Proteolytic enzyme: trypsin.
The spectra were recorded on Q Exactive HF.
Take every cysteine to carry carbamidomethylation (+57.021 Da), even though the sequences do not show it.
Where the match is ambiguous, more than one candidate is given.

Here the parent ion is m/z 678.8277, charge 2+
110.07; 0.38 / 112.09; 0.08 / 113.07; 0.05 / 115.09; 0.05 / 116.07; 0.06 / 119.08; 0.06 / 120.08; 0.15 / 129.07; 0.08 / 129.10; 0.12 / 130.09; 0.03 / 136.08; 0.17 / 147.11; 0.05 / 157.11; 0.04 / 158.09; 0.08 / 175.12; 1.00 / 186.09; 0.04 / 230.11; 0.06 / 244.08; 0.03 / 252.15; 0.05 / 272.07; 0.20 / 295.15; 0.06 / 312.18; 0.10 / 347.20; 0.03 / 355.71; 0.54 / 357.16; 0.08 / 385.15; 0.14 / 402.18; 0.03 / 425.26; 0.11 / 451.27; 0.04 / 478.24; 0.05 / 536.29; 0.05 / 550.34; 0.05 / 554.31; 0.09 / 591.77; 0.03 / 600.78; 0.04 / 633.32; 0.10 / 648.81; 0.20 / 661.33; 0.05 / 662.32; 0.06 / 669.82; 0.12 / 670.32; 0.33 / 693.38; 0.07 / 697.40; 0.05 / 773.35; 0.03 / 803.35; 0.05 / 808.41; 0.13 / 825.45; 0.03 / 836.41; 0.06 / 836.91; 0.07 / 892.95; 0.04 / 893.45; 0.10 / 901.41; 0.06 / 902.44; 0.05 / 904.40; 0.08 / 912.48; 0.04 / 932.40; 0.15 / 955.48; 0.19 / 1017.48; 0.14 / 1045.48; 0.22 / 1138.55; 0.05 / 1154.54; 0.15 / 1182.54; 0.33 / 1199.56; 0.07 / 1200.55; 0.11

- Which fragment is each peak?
  175.12 is y1+, 312.18 is y2+, 425.26 is y3+, 554.31 is y4+, 355.71 is y5++, 272.07 is b2+, 385.15 is b3+, 803.35 is b6+, 402.18 is b6++, 932.40 is b7+, 1045.48 is b8+, 1182.54 is b9+, 591.77 is b9++, 157.11 is y1-H2O+, 158.09 is y1-NH3+, 295.15 is y2-NH3+, 536.29 is y4-H2O+, 693.38 is y5-NH3+, 347.20 is y5-NH3++, 808.41 is y6-NH3+, 955.48 is y7-NH3+, 478.24 is y7-NH3++, 244.08 is a2+, 357.16 is a3+, 904.40 is a7+, 1017.48 is a8+, 1154.54 is a9+, 669.82 is prec-H2O++, 670.32 is prec-NH3++, 110.07 is immonium H, 112.09 is immonium R-NH3, 120.08 is immonium F

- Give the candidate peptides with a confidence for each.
  (pyro)-QCIFDRELHR
How sure: 99%

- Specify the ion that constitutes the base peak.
  Ion: y1+. m/z: 175.12. Corresponds to the last residue (R), charge 1+.

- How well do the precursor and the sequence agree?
  The theoretical m/z is 678.8275, which gives an error of +0.3 ppm.

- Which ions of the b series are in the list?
  b2, b3, b6, b7, b8 and b9.

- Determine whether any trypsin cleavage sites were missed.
  Missed cleavages: 1; C-terminal to R6.